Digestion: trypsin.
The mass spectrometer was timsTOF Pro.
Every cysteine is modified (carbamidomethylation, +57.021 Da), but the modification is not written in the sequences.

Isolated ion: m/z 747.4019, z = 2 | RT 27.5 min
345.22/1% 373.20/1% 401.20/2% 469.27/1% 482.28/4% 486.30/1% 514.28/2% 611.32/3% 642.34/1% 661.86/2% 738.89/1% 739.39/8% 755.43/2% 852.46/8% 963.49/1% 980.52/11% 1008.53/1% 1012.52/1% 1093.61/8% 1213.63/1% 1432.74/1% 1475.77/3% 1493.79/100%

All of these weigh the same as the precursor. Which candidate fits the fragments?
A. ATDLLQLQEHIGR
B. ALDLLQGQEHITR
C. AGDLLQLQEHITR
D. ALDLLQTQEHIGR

The answer is ATDLLQLQEHIGR, option A.

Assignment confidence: high, 99%
Assignments:
1493.79,prec
980.52,y(8)
739.39,y(6)
1093.61,y(9)
852.46,y(7)
482.28,y(4)
611.32,y(5)
755.43,b(7)
514.28,b(5)
401.20,b(4)
963.49,y(8)-17
738.89,prec-17(2+)
373.20,a(4)
642.34,b(6)
345.22,y(3)
1012.52,b(9)